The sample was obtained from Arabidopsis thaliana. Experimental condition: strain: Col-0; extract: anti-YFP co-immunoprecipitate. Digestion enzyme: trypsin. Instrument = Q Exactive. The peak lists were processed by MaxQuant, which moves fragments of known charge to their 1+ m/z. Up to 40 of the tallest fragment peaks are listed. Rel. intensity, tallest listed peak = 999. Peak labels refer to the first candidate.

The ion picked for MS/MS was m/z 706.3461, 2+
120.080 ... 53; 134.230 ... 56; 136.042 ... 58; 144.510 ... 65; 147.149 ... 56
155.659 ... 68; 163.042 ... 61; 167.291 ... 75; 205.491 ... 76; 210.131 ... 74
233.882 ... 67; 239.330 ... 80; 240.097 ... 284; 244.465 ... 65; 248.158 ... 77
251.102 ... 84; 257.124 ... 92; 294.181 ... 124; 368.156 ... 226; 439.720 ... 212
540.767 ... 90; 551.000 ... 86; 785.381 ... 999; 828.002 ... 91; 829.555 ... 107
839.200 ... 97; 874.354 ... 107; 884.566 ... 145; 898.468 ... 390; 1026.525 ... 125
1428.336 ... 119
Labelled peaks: {"y2 +FK": 294.181, "y6": 785.381, "y7 +I": 898.468, "y8 +Q": 1026.525, "b2-H2O": 240.097, "b3-H2O": 368.156, "internal-QQ": 257.124, "F immonium": 120.080}
Call: EQQQISFQEFK
ID confidence: 90%
Not ruled out: none in contention
Intensity explained: 53% | Cleavages seen: 4 of 10 | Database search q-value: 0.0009 | Order not fixed by the main ion series: E1-Q3, S6-E9, F10-K11